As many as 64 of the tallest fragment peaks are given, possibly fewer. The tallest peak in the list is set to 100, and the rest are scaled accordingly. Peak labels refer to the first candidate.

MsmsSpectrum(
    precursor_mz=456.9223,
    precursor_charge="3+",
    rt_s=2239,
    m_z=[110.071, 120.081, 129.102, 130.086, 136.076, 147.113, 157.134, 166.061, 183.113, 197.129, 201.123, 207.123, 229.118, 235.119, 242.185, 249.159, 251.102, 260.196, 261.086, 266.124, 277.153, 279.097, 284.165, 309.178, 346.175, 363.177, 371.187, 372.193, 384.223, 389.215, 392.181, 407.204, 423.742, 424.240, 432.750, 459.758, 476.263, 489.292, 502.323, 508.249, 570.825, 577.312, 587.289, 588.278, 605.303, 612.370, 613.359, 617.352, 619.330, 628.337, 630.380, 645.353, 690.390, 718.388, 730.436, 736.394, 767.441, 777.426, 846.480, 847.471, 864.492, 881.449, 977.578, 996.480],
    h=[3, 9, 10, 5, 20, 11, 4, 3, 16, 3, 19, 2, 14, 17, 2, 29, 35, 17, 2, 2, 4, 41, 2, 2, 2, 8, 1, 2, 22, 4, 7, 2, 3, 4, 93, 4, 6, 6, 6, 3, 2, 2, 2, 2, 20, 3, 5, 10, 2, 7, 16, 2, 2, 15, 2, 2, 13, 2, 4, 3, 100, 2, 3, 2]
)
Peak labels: 110.071 is immonium H | 129.102 is y1-H2O | 130.086 is y1-NH3 | 136.076 is immonium Y | 147.113 is y1 | 201.123 is a2 | 207.123 is internal PH-CO | 229.118 is b2 | 235.119 is internal PH | 242.185 is y2-H2O | 249.159 is internal YI-CO | 251.102 is internal DY-CO | 260.196 is y2 | 266.124 is internal HQ | 277.153 is internal YI | 279.097 is internal DY | 363.177 is internal PHQ | 371.187 is internal QLE | 384.223 is y6++ | 392.181 is b3 | 423.742 is y7-H2O++ | 424.240 is y7-NH3++ | 432.750 is y7++ | 476.263 is internal IPHQ | 489.292 is y8++ | 502.323 is y4 | 508.249 is internal HQLE | 570.825 is y9++ | 605.303 is internal PHQLE | 612.370 is y5-H2O | 613.359 is y5-NH3 | 619.330 is y10-H2O++ | 628.337 is y10++ | 630.380 is y5 | 718.388 is internal PHQLEL | 767.441 is y6 | 846.480 is y7-H2O | 847.471 is y7-NH3 | 864.492 is y7 | 977.578 is y8
Hits:
#1 LDYIPHQLELK (confidence 0.99)
Mods: none
Elemental formula: C64H101N15O18
Calculated mass: 1367.7449 Da
Precursor mass error: +0.1 ppm
Share of listed intensity explained: 88%
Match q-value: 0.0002
Stretches of unproven order: L8-E9

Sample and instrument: Synthetic tryptic peptide pools, 1 h LC gradient, Orbitrap Fusion Lumos, DDA with HCD, ion trap CID, ETD fragmentation methods. Conditions of this sample: run type: standard; material: synthetic tryptic peptide pool. The fragments were produced by HCD. Material: synthetic peptides.